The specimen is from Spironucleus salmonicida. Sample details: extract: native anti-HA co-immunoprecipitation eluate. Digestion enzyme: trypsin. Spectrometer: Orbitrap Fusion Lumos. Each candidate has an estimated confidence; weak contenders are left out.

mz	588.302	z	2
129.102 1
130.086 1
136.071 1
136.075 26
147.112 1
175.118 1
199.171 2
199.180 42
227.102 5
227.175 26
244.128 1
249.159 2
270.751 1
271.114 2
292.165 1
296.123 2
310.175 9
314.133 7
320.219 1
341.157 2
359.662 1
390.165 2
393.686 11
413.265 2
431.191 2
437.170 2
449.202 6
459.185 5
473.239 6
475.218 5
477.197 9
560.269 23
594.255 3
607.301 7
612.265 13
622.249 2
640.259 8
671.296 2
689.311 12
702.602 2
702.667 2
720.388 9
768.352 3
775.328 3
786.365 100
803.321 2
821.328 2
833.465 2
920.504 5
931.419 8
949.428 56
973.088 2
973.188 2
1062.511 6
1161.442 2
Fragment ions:
ion	m/z
y1-18	129.102
y1-17	130.086
Y immonium	136.075
y1	147.112
a2	199.180
PE internal	227.102
b2	227.175
y2-18	292.165
PES-18 internal	296.123
y2	310.175
PES internal	314.133
YPE internal	390.165
y6^2+	393.686
y3	473.239
y7^2+	475.218
YPES internal	477.197
y4	560.269
PESYY internal	640.259
y5-18	671.296
y5	689.311
y6-18	768.352
y6	786.365
y7-18	931.419
y7	949.428
y8	1062.511
Match: LLYPESYYK
Conf.: almost certain, 99%
Also possible: nothing close
Calculated mass: 1174.5910 Da | Matched intensity: 81% | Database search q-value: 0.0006 | Neutral mass: 1174.589 Da | Order taken from the database: none